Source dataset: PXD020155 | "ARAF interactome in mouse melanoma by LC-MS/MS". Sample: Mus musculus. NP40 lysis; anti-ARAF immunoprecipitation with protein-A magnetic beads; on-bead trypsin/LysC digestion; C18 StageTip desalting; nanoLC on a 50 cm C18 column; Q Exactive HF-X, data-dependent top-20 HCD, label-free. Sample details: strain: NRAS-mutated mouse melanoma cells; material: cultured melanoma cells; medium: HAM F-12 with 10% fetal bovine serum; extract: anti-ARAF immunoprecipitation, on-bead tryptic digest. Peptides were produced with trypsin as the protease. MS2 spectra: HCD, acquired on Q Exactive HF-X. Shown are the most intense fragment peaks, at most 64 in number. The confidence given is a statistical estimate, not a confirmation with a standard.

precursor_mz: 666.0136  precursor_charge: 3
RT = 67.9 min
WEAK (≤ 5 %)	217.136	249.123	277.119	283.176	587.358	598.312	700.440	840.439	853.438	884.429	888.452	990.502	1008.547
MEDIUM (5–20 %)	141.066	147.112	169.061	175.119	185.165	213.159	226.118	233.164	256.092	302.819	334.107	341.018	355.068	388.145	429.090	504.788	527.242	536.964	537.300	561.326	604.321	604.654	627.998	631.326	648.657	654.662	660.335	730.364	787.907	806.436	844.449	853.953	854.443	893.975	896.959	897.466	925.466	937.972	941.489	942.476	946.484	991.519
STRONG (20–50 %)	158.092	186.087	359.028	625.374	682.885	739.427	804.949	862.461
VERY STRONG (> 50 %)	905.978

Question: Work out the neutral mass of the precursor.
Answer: 1995.019 Da, obtained as 3 × (m/z − 1.00728).

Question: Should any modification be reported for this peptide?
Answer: Negative.

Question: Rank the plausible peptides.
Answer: NASDMIDKLTLTFNRTR
Reliability: almost certain
Could also be: none

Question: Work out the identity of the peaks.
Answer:
mz,ion
175.119,y1
1008.547,y8
504.788,y8(2+)
561.326,y9(2+)
625.374,y10(2+)
682.885,y11(2+)
739.427,y12(2+)
804.949,y13(2+)
862.461,y14(2+)
905.978,y15(2+)
604.321,y15(3+)
941.489,y16(2+)
627.998,y16(3+)
186.087,b2
388.145,b4
853.953,y14-NH3(2+)
897.466,y15-NH3(2+)
169.061,b2-NH3
256.092,b3-NH3
158.092,a2
660.335,prec-NH3(3+)
249.123,internal-TF
334.107,internal-SDM
604.654,y15(3+) iso1